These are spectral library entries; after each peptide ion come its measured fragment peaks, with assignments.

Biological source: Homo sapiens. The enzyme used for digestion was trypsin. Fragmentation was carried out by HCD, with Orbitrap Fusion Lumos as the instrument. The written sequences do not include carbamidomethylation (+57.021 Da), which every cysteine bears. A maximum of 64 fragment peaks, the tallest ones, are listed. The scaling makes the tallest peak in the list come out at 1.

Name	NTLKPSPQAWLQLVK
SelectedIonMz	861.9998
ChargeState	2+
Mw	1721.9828
147.113   0.08 "y1", 148.682   0.06, 178.215   0.86, 198.087   0.07 "b2-H2O", 201.124   0.07, 216.097   0.31 "b2"
229.119   0.07, 242.186   0.18 "internal LK", 251.931   0.06, 283.178   0.07, 301.188   0.08 "a3", 311.171   0.16 "b3-H2O"
329.184   0.15 "b3", 359.268   0.07 "y3", 427.184   0.11, 432.163   0.09, 600.414   0.09 "y5", 697.907   0.13 "y12 2+"
857.498   0.09, 908.470   0.11, 961.484   0.11, 1021.543   0.13, 1071.064   0.08, 1074.561   0.13
1082.629   0.14 "y9", 1120.604   0.12, 1266.719   1.00 "y11", 1396.824   0.08
Estimated probability: 0.99